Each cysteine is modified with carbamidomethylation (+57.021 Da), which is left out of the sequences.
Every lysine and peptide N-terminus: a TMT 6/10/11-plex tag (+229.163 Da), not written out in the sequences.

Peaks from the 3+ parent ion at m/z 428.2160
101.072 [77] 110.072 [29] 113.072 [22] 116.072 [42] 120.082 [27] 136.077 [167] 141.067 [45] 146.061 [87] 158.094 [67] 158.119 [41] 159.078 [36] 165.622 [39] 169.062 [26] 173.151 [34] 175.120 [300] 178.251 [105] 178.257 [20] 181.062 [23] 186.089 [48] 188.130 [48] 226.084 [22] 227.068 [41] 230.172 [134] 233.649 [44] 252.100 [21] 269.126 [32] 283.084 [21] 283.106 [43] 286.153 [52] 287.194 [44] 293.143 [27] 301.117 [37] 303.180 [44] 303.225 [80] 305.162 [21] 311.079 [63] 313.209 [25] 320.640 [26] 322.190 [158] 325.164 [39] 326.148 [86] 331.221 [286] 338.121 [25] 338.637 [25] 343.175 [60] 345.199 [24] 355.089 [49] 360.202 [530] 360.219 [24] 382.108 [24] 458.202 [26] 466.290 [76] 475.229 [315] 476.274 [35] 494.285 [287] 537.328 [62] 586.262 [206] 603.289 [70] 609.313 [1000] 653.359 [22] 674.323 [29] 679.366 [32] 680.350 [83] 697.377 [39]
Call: TYDAQDGQR (99%)
Mods: only the fixed ones; Chemical formula: C50[13C]4H84N15[15N]O20; Mass error: +8.5 ppm; Matched intensity: 71%; Observed mass: 1281.626 Da; Residues whose order the peaks leave open: none
Marked peaks: 101.072 Imm-Q, 136.077 Imm-Y, 158.094 y1-NH3, 175.120 y1, 186.089 internal GQ, 230.172 whole tag, 286.153 y2-NH3, 293.143 y5-H2O++, 301.117 internal QDG, 303.180 y2, 303.225 a1, 331.221 b1, 343.175 y3-NH3, 360.202 y3, 458.202 y4-NH3, 466.290 a2, 475.229 y4, 476.274 b2-H2O, 494.285 b2, 586.262 y5-NH3, 603.289 y5, 609.313 b3, 674.323 y6, 680.350 b4

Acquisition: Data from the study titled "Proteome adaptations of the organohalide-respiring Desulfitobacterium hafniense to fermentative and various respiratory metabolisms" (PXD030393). Source organism: Desulfitobacterium hafniense DCB-2. Sample details: strain: DCB-2; material: cells; extract: OFF-Gel peptide fraction; fraction: 01. The digestion used trypsin. The instrument was Orbitrap Fusion Lumos, and the fragmentation method was HCD.